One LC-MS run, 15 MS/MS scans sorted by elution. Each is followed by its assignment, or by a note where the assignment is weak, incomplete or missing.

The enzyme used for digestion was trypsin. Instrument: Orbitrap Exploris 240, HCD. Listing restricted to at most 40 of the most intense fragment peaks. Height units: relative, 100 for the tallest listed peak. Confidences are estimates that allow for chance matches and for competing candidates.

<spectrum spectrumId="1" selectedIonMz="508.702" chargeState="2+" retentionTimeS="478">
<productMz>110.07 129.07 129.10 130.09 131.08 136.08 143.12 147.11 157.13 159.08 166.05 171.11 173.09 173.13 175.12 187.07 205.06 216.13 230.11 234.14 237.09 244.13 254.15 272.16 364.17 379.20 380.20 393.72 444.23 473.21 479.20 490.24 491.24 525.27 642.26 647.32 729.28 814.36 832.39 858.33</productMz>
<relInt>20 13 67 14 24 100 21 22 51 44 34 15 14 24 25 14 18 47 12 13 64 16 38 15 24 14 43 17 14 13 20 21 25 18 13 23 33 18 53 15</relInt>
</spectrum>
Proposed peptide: TGESYDC[+57.0215]GK
Confidence: very strong, 99%
Not ruled out: none
Bond coverage: 6 of 8 | Measured neutral mass: 1015.389 Da
Ions assigned: 129.10 [y1-H2O]; 130.09 [y1-NH3]; 131.08 [a2]; 136.08 [Imm-Y]; 147.11 [y1]; 159.08 [b2]; 364.17 [y3]; 479.20 [y4]; 642.26 [y5]; 729.28 [y6]; 858.33 [y7]

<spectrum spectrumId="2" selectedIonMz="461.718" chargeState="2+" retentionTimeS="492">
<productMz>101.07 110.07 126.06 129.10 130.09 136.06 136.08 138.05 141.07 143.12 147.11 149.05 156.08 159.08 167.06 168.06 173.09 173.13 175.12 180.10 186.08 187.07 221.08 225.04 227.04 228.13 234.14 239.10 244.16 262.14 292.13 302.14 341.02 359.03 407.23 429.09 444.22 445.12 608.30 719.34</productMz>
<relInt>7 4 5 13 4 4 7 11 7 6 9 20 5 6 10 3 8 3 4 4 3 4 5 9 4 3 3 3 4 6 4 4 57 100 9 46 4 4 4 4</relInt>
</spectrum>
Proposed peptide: ADQSNPYK
Confidence: weak, 60%
Not ruled out: another sequence or form - weak, 40%
Measured neutral mass: 921.421 Da
Ions assigned: 101.07 [Imm-Q]; 129.10 [y1-H2O]; 130.09 [y1-NH3]; 136.08 [Imm-Y]; 147.11 [y1]; 159.08 [a2]; 187.07 [b2]; 407.23 [y3]; 608.30 [y5]; 719.34 [y6-NH3]

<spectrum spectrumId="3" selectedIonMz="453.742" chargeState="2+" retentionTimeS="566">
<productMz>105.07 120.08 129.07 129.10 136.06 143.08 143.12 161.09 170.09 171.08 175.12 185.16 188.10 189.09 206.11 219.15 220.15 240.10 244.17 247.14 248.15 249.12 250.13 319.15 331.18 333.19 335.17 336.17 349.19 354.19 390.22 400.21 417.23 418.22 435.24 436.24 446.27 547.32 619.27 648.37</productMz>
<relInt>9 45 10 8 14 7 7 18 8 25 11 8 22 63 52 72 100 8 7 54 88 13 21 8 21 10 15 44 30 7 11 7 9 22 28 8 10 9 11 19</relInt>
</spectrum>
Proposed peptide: EQTTLSAR isolated at M+1
Confidence: strong, 90%
Not ruled out: none
Bond coverage: 5 of 7 | Measured neutral mass: 905.469 Da (M+1 peak)
Ions assigned: 175.12 [y1]; 240.10 [b2-H2O]; 333.19 [y3]; 446.27 [y4]; 547.32 [y5]; 648.37 [y6]

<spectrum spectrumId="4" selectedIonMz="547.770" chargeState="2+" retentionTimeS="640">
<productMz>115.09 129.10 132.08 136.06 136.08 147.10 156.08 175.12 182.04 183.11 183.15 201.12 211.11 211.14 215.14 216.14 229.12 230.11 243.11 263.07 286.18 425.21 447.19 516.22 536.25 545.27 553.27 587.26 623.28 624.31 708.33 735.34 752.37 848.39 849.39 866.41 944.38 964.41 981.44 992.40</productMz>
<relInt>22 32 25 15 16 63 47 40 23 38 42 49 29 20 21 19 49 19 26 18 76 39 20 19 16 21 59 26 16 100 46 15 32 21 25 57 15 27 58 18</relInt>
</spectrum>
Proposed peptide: LDNQAQSYR
Confidence: moderate, 75%
Not ruled out: another sequence or form - very weak, 25%
Measured neutral mass: 1093.525 Da
Ions assigned: 136.08 [Imm-Y]; 175.12 [y1]; 201.12 [a2]; 211.11 [b2-H2O]; 229.12 [b2]; 243.11 [NQ internal]; 425.21 [y3]; 536.25 [y4-NH3]; 553.27 [y4]; 624.31 [y5]; 735.34 [y6-NH3]; 752.37 [y6]; 849.39 [y7-NH3]; 866.41 [y7]; 964.41 [y8-NH3]; 981.44 [y8]

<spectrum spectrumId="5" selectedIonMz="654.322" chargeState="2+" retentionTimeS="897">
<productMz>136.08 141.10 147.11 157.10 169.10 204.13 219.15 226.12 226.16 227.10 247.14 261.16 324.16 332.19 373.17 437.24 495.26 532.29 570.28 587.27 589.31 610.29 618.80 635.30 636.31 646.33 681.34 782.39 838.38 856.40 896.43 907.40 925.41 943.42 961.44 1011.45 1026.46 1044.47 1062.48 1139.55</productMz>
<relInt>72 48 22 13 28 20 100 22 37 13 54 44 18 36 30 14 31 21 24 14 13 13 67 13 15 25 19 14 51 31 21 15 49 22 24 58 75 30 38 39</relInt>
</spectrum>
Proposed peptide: APKDNTWYAGGK
Confidence: very strong, 99%
Not ruled out: none
Bond coverage: 11 of 11 | Measured neutral mass: 1306.629 Da
Ions assigned: 136.08 [Imm-Y]; 141.10 [a2]; 147.11 [y1]; 169.10 [b2]; 204.13 [y2]; 226.16 [PK internal]; 261.16 [y3]; 332.19 [y4]; 495.26 [y5]; 570.28 [y10^2]; 618.80 [y11^2]; 681.34 [y6]; 782.39 [y7]; 896.43 [y8]; 1011.45 [y9]; 1139.55 [y10]

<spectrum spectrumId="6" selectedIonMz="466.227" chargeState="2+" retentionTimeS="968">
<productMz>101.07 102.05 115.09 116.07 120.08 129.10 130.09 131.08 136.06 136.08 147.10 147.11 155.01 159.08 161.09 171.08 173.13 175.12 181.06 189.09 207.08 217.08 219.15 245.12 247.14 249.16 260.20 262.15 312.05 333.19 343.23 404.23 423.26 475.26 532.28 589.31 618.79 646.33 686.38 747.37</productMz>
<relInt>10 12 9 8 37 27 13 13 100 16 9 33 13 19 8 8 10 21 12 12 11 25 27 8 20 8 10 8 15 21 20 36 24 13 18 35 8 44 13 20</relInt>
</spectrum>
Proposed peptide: DEDDLPVK isolated at M+1
Confidence: weak, 50%
Not ruled out: another sequence or form - weak, 50%
Measured neutral mass: 930.439 Da (M+1 peak)
Ions assigned: 102.05 [Imm-E]; 129.10 [y1-H2O]; 130.09 [y1-NH3]; 147.11 [y1]; 217.08 [a2]; 343.23 [y3]; 686.38 [y6]

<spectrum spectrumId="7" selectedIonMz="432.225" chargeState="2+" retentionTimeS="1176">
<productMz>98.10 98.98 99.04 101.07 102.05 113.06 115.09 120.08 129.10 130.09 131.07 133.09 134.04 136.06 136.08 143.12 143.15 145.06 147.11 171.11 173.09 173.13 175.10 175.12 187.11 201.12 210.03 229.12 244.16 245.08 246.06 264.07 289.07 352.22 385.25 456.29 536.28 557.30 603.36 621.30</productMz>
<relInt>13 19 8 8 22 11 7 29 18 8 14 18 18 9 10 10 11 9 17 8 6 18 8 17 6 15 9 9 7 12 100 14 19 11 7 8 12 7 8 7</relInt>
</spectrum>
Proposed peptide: SGDFAPLR isolated at M+1
Confidence: strong, 90%
Not ruled out: none
Bond coverage: 5 of 7 | Measured neutral mass: 862.435 Da (M+1 peak)
Ions assigned: 120.08 [Imm-F]; 145.06 [b2]; 175.12 [y1]; 385.25 [y3]; 456.29 [y4]; 603.36 [y5]

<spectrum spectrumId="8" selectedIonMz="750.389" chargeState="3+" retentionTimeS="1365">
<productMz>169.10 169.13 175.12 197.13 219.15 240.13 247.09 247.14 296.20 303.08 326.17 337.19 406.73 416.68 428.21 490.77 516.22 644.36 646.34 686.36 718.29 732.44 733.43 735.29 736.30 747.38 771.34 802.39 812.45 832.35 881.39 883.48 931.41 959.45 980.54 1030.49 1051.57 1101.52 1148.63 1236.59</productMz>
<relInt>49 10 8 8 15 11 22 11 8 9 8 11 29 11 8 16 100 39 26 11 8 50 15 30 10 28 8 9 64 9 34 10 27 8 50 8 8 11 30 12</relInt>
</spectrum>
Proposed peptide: no peptide assigned
Measured neutral mass: 2248.145 Da

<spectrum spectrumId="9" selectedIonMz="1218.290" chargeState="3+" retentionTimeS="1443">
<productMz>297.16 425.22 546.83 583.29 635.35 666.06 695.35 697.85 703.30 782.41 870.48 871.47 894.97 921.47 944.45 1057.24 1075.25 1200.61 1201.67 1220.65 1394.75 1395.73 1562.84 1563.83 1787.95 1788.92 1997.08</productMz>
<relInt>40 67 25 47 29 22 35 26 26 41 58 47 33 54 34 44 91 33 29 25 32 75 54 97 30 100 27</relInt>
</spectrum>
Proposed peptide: SAPQAQPIQPM[+15.9949]QTQTIQPQPAPVAQEPVQTVN[+0.9840]GR
Confidence: weak, 55%
Not ruled out: another sequence or form - weak, 45%
Measured neutral mass: 3651.848 Da
Ions assigned: 297.16 [APQ internal]; 425.22 [PQAQ internal]; 583.29 [b6]; 635.35 [PQAQPI internal]; 782.41 [y15^2]; 871.47 [y8]; 894.97 [y17^2]; 1395.73 [y13]; 1563.83 [y15]

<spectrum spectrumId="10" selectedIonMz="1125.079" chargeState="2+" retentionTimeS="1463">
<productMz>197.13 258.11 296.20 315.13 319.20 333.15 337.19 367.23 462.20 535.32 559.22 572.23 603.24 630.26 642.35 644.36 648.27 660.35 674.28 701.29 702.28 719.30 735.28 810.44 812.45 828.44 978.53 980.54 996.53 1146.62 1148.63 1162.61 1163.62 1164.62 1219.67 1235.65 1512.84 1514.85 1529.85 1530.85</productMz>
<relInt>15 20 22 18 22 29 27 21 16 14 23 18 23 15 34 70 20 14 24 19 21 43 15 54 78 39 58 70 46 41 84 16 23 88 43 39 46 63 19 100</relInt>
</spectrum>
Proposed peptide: FGQEDAAP[+15.9949]VVAPAPAPAPEVATK
Confidence: very weak, 15%
Not ruled out: FGQEDAAPVVAP[+15.9949]APAPAPEVATK - very weak, 5%; FGQEDAAPVVAPAPAP[+15.9949]APEVATK - very weak, 5%; FGQEDAAPVVAPAP[+15.9949]APAPEVATK - very weak, 5%; another sequence or form - moderate, 70%
Measured neutral mass: 2248.143 Da
Ions assigned for the first candidate: 258.11 [QE internal]; 315.13 [GQE internal]; 319.20 [y3]; 333.15 [b3]; 337.19 [APAP internal]; 367.23 [VVAP internal]; 462.20 [b4]; 559.22 [b5-H2O]; 630.26 [b6-H2O]; 644.36 [y6]; 648.27 [b6]; 701.29 [b7-H2O]; 702.28 [b7-NH3]; 719.30 [b7]; 812.45 [y8]; 828.44 [y18-NH3^2]; 980.54 [y10]; 1148.63 [y12]; 1219.67 [y13]; 1512.84 [y16-H2O]; 1530.85 [y16]

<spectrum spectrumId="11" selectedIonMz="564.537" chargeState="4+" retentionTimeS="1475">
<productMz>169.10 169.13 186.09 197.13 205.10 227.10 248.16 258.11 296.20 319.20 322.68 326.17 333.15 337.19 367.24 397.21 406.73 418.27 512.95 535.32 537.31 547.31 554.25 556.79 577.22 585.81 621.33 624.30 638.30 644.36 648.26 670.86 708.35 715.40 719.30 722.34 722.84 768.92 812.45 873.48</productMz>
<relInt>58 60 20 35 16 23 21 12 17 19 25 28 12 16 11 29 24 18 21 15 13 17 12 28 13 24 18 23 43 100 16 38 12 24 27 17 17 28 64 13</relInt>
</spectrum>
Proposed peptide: not identified
Measured neutral mass: 2254.119 Da

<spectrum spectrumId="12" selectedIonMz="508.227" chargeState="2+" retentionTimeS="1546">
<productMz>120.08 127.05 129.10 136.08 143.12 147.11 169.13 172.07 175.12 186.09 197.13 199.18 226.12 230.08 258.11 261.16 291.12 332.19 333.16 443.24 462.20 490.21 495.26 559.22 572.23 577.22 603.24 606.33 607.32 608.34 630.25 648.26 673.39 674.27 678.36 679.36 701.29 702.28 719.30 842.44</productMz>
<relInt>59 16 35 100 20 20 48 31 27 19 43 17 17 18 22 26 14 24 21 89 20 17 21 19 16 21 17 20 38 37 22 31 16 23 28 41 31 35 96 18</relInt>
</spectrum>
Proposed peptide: DNTW[+3.9949]YAGGK
Confidence: moderate, 75%
Not ruled out: another sequence or form - very weak, 25%
Measured neutral mass: 1014.439 Da
Ions assigned: 129.10 [y1-H2O]; 136.08 [Imm-Y]; 147.11 [y1]; 230.08 [b2]; 261.16 [y3]; 332.19 [y4]; 495.26 [y5]

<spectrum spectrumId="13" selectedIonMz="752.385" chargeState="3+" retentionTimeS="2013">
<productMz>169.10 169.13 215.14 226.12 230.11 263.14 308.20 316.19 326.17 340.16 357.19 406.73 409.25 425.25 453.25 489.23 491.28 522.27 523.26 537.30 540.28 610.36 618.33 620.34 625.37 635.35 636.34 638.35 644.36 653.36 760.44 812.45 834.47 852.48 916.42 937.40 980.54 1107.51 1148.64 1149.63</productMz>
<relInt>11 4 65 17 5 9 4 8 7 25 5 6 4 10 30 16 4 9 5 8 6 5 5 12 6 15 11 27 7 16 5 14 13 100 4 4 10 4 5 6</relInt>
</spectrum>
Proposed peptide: FGQEDAAPVVAPAPAPAPEVATK, carrying a sodium ion in place of a proton (+21.982 Da) at an undetermined site
Confidence: weak, 40%
Not ruled out: another sequence or form - weak, 60%
Measured neutral mass: 2254.133 Da
Ions assigned: 406.73 [y8^2]; 644.36 [y6]; 812.45 [y8]; 937.40 [b9]; 980.54 [y10]; 1107.51 [b11]; 1148.64 [y12]; 1149.63 [y12 isotope]

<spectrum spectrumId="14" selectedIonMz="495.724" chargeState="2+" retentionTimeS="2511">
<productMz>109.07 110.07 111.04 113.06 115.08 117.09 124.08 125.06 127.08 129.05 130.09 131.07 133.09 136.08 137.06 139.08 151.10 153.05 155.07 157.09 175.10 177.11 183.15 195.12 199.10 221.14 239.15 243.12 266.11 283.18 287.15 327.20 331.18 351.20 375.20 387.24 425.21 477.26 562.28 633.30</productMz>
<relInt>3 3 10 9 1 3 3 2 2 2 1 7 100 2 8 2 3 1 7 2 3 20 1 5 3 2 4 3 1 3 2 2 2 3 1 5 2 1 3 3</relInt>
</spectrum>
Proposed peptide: DNQAHSYR
Confidence: weak, 60%
Not ruled out: another sequence or form - weak, 40%
Measured neutral mass: 989.433 Da
Ions assigned: 110.07 [Imm-H]; 136.08 [Imm-Y]; 425.21 [y3]; 562.28 [y4]; 633.30 [y5]

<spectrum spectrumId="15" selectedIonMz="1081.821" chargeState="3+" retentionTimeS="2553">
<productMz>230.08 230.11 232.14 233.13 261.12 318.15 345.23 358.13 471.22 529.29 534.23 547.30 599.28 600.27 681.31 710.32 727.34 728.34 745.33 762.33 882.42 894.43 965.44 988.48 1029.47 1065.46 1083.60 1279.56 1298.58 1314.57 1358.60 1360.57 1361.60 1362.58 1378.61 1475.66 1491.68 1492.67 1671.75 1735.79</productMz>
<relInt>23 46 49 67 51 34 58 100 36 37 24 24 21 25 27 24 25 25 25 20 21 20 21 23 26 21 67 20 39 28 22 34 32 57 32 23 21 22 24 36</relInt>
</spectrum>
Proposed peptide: NDQLGAGAFGGYQVNP[+15.9949]YLGFEMGYDW[+31.9898]LGR
Confidence: weak, 40%
Not ruled out: another sequence or form - weak, 60%
Measured neutral mass: 3242.441 Da
Ions assigned: 230.08 [b2]; 232.14 [y2]; 345.23 [y3]; 358.13 [b3]; 471.22 [b4]; 599.28 [b6]; 710.32 [b8-NH3]; 727.34 [b8]; 1279.56 [b13]; 1314.57 [y23-NH3^2]; 1358.60 [y24^2]; 1361.60 [b14-NH3]; 1362.58 [y11]; 1378.61 [y25-NH3^2]; 1475.66 [y12]; 1492.67 [b15]